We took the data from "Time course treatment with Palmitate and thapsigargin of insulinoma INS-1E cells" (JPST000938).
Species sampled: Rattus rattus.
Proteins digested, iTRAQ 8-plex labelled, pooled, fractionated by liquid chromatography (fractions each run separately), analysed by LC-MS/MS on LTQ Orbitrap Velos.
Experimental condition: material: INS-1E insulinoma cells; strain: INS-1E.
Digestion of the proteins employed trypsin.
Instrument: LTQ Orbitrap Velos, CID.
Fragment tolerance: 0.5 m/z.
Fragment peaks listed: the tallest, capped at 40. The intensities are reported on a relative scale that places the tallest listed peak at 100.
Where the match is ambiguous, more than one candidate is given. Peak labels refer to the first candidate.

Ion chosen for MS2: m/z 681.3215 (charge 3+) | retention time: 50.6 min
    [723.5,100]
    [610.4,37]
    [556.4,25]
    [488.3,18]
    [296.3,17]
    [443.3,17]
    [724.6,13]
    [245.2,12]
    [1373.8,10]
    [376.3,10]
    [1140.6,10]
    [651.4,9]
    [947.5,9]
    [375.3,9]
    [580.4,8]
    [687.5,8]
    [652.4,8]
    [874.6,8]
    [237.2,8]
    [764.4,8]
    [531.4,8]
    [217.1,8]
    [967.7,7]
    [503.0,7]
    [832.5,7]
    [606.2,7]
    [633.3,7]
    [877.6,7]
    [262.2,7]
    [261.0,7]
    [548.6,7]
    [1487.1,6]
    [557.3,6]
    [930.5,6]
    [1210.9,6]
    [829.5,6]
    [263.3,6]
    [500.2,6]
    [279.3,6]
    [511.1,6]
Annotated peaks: {"y2": 262.2, "y3": 375.3, "y4": 531.4, "y7": 832.5, "y17(2+)": 829.5, "b7": 610.4, "b11": 967.7, "y2-NH3": 245.2}
Leading candidate: [+42.0106]-MGPGPAGGGGWGEGAETRLSR
Reliability: 90%
Runners-up: none close
Modified residues: acetylation on the N-terminus
Share of listed intensity explained: 19%
Bonds covered: 7 of 20
Precursor neutral mass: 2040.943 Da